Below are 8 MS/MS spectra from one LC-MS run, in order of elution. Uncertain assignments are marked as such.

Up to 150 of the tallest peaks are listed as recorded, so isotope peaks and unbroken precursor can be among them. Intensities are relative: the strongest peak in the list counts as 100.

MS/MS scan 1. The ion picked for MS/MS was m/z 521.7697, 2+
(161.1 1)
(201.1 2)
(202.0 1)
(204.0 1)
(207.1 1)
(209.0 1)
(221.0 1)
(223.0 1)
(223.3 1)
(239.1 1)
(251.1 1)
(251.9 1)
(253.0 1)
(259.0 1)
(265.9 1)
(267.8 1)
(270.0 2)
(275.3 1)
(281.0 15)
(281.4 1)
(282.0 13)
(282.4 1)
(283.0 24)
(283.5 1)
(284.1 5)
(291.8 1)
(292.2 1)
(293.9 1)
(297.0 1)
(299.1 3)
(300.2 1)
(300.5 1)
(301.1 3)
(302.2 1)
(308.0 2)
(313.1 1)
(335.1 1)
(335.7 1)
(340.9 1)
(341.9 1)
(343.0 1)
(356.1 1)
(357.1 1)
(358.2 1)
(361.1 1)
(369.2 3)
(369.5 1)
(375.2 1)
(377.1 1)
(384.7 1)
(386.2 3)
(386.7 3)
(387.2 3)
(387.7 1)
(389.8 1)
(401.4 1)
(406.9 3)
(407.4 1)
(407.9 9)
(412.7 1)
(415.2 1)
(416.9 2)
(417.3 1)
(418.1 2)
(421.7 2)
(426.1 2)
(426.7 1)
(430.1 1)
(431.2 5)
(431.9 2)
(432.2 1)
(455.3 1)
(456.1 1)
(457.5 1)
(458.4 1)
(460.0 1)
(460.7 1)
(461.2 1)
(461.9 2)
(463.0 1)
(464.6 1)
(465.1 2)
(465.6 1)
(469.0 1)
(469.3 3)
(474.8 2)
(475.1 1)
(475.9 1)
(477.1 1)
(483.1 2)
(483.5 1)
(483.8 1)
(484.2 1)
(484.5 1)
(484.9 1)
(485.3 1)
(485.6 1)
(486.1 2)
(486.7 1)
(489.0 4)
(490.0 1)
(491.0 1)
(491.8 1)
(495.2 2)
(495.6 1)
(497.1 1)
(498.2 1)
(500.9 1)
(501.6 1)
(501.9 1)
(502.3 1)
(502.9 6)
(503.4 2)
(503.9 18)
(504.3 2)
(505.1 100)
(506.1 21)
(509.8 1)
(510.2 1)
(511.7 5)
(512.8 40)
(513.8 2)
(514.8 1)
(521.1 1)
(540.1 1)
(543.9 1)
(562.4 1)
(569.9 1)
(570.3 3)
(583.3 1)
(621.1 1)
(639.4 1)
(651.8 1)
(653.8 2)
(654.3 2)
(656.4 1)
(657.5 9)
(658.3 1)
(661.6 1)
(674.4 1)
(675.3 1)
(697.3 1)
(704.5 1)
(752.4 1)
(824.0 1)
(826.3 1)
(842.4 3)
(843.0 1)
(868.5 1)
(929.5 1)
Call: LSGQSSGGPPR, 99%
Monoisotopic mass: 1041.5203 Da; Mass error: +4.3 ppm; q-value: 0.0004; Residues whose order the peaks leave open: L1-S2, G3-Q4, G7-R11
Ion assignments: 386.2 -> b4+ | 421.7 -> y9++ | 483.1 -> y5+ | 512.8 -> precursor-H2O++ | 570.3 -> y6+ | 657.5 -> y7+ | 658.3 -> y7+ iso1 | 842.4 -> y9+

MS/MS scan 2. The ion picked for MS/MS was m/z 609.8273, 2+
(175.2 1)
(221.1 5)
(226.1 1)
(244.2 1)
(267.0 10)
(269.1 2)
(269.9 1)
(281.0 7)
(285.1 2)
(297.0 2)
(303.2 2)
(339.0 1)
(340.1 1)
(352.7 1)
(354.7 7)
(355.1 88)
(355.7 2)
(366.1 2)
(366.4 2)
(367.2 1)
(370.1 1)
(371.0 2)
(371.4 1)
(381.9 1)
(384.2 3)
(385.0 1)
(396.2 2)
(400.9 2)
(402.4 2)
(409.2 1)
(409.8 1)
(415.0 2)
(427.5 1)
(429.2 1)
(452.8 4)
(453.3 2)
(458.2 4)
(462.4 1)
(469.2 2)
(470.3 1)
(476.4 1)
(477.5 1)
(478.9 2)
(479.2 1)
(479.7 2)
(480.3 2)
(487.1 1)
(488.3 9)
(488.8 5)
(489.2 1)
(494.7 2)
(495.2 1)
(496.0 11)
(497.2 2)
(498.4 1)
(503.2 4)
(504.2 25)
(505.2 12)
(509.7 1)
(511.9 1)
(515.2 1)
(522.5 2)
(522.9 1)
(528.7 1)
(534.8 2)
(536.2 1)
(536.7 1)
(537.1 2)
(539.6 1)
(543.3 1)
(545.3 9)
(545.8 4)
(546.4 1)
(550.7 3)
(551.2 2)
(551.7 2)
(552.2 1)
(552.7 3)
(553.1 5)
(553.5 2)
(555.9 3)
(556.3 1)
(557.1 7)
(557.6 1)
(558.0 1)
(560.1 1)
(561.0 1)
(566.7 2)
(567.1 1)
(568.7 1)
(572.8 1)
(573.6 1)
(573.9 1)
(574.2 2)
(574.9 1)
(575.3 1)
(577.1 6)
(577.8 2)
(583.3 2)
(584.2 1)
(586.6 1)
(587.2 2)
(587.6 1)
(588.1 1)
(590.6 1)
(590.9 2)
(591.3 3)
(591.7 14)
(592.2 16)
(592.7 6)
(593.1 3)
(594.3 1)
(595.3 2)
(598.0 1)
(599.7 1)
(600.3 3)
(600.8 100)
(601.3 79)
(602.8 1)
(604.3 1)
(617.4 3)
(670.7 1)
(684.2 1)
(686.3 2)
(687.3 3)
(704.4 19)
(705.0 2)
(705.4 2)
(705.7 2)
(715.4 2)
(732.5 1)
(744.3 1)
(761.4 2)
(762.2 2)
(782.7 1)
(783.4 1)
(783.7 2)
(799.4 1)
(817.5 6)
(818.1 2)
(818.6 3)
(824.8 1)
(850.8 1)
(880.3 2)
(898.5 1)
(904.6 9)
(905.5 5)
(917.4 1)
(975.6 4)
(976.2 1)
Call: ENASLSNTVKR, 99%
Monoisotopic mass: 1217.6364 Da; Mass error: +3.0 ppm; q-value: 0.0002; Residues whose order the peaks leave open: S4-L5, T8-V9, K10-R11
Ion assignments: 297.0 -> b3-H2O+ | 303.2 -> y2+ | 384.2 -> b4-H2O+ | 385.0 -> b4-H2O+ iso1 | 452.8 -> y8++ | 488.3 -> y9++ | 497.2 -> b5-H2O+ | 498.4 -> b5-H2O+ iso1 | 503.2 -> y4+ | 545.3 -> y10++ | 600.3 -> y5-NH3+ | 600.8 -> precursor-H2O++ | 617.4 -> y5+ | 687.3 -> y6-NH3+ | 704.4 -> y6+ | 904.6 -> y8+ | 905.5 -> y8+ iso1 | 975.6 -> y9+

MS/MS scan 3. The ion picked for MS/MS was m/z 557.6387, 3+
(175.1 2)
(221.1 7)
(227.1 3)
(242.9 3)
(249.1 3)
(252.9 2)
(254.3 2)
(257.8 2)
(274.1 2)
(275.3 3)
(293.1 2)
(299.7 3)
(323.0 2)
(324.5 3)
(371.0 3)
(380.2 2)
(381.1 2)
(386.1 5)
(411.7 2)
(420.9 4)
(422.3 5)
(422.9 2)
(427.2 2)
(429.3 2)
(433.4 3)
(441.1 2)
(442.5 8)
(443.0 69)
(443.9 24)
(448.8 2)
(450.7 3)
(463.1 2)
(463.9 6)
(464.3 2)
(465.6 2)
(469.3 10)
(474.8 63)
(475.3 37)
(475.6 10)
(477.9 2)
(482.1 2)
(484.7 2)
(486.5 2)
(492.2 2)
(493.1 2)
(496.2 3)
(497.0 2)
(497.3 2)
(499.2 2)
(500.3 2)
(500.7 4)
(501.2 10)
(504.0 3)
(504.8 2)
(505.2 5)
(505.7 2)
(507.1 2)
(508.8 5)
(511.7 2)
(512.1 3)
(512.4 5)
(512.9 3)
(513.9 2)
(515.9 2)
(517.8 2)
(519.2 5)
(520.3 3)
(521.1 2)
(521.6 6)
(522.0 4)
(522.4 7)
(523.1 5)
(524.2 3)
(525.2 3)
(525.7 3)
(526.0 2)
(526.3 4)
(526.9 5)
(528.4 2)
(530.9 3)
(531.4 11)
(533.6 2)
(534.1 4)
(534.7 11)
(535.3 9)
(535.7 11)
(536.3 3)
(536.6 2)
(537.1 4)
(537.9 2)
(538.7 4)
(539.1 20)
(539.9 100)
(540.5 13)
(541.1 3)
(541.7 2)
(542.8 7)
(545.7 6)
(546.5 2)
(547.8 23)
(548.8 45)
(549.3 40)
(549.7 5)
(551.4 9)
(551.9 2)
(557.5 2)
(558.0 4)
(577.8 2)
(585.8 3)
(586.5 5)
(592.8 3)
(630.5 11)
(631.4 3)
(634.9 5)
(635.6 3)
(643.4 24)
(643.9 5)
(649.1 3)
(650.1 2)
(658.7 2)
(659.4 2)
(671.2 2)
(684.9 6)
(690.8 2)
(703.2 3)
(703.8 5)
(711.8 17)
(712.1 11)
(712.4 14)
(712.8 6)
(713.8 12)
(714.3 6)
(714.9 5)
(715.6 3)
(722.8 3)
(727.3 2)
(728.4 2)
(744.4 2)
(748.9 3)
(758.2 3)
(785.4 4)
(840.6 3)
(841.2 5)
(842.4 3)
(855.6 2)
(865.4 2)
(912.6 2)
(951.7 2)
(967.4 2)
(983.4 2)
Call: TFHDLNGKQVEVKR, 90%
Monoisotopic mass: 1669.8900 Da; Mass error: +2.6 ppm; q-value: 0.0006; Residues whose order the peaks leave open: T1-F2, L5-Q9, E11-K13
Ion assignments: 175.1 -> y1+ | 475.3 -> y12+++ | 501.2 -> b4+ | 531.4 -> y4+ | 630.5 -> y5+ | 631.4 -> y5+ iso1 | 643.4 -> y11++ | 711.8 -> y12++

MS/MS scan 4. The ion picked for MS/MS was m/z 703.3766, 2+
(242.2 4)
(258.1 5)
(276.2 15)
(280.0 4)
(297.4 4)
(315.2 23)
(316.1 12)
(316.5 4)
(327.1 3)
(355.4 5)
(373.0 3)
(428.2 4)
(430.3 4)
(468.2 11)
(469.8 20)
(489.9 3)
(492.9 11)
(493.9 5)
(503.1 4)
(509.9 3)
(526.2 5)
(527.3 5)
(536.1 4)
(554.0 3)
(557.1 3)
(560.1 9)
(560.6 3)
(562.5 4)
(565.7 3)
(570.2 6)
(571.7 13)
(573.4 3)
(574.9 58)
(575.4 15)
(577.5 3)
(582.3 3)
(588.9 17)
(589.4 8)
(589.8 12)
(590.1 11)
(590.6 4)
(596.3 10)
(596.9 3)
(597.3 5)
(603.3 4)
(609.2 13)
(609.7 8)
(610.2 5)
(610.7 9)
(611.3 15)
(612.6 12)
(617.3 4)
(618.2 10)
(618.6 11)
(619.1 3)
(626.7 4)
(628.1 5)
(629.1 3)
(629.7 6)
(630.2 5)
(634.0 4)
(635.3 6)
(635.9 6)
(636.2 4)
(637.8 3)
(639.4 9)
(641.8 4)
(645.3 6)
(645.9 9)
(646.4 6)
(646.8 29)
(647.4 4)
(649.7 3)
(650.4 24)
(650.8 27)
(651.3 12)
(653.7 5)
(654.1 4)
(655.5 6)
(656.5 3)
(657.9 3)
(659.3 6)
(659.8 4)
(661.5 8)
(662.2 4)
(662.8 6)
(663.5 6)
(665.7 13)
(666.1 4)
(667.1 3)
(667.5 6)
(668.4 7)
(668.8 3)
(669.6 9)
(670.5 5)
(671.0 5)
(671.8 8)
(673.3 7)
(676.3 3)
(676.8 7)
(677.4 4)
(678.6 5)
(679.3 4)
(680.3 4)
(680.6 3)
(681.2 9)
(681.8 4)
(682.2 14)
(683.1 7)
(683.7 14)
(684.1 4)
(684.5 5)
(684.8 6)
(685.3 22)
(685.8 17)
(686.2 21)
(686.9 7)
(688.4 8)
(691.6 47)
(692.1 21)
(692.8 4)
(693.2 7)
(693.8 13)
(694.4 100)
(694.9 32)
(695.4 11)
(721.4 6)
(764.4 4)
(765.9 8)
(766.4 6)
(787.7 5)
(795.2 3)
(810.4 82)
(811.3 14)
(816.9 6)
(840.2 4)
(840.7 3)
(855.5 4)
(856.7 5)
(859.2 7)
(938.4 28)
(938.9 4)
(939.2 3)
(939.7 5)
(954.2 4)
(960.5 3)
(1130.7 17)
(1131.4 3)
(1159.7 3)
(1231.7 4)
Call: IGSPIKGYGQETR, 99%
Monoisotopic mass: 1404.7361 Da; Mass error: +1.8 ppm; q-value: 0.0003; Residues whose order the peaks leave open: P4-I5, G7-E11
Ion assignments: 276.2 -> y2+ | 468.2 -> b5+ | 469.8 -> y8++ | 574.9 -> y10++ | 596.3 -> b6+ | 618.6 -> y11++ | 646.8 -> y12++ | 694.4 -> precursor-H2O++ | 810.4 -> y7+ | 811.3 -> y7+ iso1 | 855.5 -> b9-H2O+ | 938.4 -> y8+ | 1130.7 -> b11+ | 1231.7 -> b12+

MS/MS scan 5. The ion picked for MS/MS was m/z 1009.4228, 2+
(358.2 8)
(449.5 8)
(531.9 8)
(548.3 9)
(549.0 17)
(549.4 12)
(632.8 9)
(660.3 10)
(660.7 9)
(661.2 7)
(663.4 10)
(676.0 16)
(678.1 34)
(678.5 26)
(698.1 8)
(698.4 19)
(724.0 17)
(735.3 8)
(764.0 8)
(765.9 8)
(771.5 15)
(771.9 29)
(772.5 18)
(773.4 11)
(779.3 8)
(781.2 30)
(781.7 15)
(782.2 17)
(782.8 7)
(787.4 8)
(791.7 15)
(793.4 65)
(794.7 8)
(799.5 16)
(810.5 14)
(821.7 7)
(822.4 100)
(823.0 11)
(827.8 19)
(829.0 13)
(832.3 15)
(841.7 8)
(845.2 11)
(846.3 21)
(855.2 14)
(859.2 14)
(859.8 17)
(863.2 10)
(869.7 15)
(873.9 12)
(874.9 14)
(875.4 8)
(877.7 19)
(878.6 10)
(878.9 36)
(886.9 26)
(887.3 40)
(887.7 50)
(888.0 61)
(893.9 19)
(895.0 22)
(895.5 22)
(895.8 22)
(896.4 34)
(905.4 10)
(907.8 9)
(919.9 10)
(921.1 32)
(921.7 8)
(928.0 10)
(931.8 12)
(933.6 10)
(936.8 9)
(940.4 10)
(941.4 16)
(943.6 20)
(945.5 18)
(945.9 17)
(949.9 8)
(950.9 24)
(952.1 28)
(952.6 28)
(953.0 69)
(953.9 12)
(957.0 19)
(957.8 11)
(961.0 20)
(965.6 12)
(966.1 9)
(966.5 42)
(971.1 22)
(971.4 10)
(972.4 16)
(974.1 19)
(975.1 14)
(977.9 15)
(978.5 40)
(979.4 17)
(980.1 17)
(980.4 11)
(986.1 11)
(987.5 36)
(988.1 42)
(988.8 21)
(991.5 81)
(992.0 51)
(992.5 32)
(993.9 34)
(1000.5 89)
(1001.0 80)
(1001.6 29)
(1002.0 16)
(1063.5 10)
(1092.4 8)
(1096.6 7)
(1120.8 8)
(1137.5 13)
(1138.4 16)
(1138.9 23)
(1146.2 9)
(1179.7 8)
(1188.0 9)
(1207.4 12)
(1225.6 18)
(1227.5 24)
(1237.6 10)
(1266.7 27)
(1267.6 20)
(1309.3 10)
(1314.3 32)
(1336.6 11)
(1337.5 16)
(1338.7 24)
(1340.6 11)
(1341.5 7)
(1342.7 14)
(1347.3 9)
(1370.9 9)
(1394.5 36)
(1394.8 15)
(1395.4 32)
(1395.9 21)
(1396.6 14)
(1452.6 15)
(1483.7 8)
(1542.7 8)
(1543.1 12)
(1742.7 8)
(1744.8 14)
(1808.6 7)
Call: EDMTFGAEESKDESGETR, 99%
Monoisotopic mass: 2016.8218 Da; Mass error: +4.6 ppm; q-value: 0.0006; Residues whose order the peaks leave open: E1-D2, T4-F5, A7-E8, E9-S10, S14-R18
Ion assignments: 531.9 -> y5-NH3+ | 549.0 -> y5+ | 678.1 -> y6+ | 698.1 -> y13++ | 793.4 -> y7+ | 822.4 -> y15++ | 863.2 -> b8-H2O+ | 887.7 -> y16++ | 921.1 -> y8+ | 1000.5 -> precursor-H2O++ | 1137.5 -> y10+ | 1207.4 -> b11-H2O+ | 1337.5 -> y12+ | 1394.5 -> y13+

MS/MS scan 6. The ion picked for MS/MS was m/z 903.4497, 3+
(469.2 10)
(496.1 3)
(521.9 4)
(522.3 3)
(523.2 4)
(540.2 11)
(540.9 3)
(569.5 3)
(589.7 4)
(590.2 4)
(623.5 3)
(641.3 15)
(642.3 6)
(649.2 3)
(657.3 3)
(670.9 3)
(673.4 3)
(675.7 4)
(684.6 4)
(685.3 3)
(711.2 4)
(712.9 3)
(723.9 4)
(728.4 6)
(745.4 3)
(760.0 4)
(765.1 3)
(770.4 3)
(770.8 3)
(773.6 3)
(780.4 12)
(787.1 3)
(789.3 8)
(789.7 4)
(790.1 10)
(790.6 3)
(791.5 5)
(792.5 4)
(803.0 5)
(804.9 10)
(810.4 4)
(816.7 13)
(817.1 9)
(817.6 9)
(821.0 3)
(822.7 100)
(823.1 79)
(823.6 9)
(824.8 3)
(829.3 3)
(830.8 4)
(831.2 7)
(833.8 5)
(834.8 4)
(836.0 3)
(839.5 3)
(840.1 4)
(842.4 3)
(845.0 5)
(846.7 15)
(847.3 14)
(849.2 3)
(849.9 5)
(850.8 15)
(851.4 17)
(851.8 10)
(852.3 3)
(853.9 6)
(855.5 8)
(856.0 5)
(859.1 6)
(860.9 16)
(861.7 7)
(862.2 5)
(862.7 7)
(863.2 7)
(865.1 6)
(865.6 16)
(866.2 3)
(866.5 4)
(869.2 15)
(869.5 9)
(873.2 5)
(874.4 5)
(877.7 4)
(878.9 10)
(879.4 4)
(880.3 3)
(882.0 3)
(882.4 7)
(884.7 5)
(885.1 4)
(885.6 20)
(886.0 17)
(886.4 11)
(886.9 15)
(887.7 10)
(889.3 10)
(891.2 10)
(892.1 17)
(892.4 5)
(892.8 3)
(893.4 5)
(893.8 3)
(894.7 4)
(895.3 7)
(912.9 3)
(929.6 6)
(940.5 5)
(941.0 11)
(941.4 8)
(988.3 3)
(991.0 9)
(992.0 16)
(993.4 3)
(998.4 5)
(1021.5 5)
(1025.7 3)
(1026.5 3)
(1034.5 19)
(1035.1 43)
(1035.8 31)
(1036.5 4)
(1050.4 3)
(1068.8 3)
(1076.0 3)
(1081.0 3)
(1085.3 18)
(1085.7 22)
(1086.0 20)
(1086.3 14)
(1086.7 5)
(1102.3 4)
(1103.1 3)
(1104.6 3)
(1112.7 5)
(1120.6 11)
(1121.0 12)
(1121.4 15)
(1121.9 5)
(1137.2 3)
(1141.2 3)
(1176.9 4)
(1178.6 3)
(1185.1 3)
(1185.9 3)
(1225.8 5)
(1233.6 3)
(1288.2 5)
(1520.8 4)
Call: AGDPQATSTASNSGVSVGQKPFVPSYR, 90%
Monoisotopic mass: 2707.3202 Da; Mass error: +2.6 ppm; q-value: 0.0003; Residues whose order the peaks leave open: A1-D3, A10-N12, G14-V17, Q19-K20, P21-R27
Ion assignments: 469.2 -> b5+ | 540.2 -> b6+ | 641.3 -> b7+ | 642.3 -> b7+ iso1 | 728.4 -> b8+ | 790.1 -> y23+++ | 804.9 -> y15++ | 822.7 -> y24+++ | 829.3 -> b9+ | 865.6 -> y7+ | 991.0 -> y19++ | 1034.5 -> y20++ | 1035.8 -> b22-H2O++ | 1085.3 -> y21++ or b23-H2O++ | 1121.0 -> y22++ | 1121.4 -> y9+ | 1178.6 -> y10+ | 1520.8 -> y14+

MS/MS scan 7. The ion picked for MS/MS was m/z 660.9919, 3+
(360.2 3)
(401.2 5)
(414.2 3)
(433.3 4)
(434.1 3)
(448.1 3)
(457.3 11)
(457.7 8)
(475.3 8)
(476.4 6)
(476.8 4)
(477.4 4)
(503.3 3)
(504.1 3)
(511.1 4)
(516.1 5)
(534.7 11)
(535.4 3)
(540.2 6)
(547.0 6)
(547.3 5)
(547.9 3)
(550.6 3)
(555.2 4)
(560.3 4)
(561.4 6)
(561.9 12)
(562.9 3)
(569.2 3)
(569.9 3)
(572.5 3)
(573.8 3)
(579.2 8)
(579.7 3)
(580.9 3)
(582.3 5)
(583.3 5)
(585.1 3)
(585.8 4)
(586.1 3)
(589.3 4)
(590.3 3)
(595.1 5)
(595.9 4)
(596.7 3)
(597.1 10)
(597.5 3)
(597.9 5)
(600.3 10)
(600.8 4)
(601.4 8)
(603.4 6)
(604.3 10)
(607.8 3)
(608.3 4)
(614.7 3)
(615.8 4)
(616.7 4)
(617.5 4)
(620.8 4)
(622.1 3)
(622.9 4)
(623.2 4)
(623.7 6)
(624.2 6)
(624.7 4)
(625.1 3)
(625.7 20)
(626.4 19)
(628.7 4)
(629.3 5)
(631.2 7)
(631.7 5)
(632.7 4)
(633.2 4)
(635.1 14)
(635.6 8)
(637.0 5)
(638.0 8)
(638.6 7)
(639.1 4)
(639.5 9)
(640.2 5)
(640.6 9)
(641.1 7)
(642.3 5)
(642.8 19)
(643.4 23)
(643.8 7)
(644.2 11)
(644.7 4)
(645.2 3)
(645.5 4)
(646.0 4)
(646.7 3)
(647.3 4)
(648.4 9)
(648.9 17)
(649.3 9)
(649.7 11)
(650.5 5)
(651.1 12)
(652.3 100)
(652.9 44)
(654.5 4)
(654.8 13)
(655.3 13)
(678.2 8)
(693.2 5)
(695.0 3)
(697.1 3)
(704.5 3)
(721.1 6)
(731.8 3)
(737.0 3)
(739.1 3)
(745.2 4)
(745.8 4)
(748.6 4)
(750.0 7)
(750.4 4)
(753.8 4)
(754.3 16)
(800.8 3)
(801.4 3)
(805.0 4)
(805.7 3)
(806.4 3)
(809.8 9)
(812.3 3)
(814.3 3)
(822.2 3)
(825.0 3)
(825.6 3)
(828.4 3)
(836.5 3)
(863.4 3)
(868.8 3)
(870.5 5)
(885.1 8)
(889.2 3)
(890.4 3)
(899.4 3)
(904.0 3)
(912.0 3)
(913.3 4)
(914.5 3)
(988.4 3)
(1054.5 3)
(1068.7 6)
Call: RASESFFQDPNNLTQAR, 70%
Ion assignments: 457.7 -> y8++ | 475.3 -> y4+ | 534.7 -> b9++ | 579.2 -> y10++ | 640.6 -> b11++ | 652.3 -> y11++ | 655.3 -> precursor-H2O+++ | 754.3 -> b13++

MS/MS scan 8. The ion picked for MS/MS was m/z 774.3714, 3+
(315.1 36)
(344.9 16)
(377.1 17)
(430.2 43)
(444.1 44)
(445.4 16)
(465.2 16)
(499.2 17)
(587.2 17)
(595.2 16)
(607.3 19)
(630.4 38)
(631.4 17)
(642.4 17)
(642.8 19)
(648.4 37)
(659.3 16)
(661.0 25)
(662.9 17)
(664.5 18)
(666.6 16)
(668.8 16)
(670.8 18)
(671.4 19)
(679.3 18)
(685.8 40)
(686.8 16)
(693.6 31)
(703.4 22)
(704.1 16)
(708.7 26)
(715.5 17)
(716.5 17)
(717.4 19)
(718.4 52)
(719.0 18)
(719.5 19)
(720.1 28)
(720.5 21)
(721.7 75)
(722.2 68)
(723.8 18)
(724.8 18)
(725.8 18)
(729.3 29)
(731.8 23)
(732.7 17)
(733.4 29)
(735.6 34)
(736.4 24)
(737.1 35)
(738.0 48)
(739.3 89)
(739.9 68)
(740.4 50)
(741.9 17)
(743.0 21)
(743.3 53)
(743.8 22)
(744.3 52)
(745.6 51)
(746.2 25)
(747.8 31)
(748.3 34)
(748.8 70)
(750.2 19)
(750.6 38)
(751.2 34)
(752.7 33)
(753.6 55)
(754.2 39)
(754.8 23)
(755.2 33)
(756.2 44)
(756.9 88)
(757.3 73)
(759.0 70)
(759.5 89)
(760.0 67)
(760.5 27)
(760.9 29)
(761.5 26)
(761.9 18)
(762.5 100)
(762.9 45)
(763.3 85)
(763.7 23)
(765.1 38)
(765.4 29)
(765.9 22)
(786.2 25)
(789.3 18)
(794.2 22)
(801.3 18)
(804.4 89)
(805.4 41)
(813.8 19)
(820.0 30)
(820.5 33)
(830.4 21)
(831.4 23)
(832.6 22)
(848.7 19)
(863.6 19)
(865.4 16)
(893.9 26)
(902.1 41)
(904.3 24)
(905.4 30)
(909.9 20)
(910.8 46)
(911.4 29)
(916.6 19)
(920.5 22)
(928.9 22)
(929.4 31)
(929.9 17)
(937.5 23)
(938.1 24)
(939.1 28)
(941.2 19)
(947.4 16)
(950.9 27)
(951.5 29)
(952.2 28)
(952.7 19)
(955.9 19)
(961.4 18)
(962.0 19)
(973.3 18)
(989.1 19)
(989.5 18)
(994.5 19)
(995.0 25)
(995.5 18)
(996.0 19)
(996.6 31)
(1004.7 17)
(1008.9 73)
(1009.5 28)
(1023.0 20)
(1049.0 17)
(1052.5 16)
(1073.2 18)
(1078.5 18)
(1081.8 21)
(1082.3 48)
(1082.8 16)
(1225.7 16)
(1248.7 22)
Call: ASFDDFSSGLKQSFSSSLPDAK, 99%
Monoisotopic mass: 2320.0859 Da; Mass error: +2.8 ppm; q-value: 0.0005; Residues whose order the peaks leave open: A1-S2, D5-F6, S7-Q12, S17-L18, A21-K22
Ion assignments: 430.2 -> y4+ | 630.4 -> y6+ | 631.4 -> y6+ iso1 | 642.4 -> b12++ | 685.8 -> b13++ | 717.4 -> y7+ | 759.5 -> b14++ | 804.4 -> y8+ | 805.4 -> y8+ iso1 | 820.0 -> y16++ | 950.9 -> y18++ | 951.5 -> y9+ | 995.0 -> b19++ | 1008.9 -> y19++ | 1009.5 -> b10-H2O+ | 1052.5 -> b20++ | 1082.3 -> y20++

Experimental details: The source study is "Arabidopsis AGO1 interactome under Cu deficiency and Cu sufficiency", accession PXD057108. Organism: Arabidopsis thaliana. The study searches for proteins interacting with ARGONAUTE 1 (AGO1) in Arabidopsis seedlings grown under copper deficiency or copper sufficiency. Twin-Strep-tagged AGO1 complexes from independent transgenic lines were affinity purified and identified by tandem MS, with a TST-GFP line as a control for nonspecific binding. Conditions of this sample: strain: Col-0; material: seedlings; time: 12 days growth; extract: Strep-Tactin affinity purification of TST-AGO1 complexes. The protease here was trypsin. Instrument used: Orbitrap Fusion. Fragmentation used: CID. Fragments were measured at unit resolution, so match them within 0.5 m/z.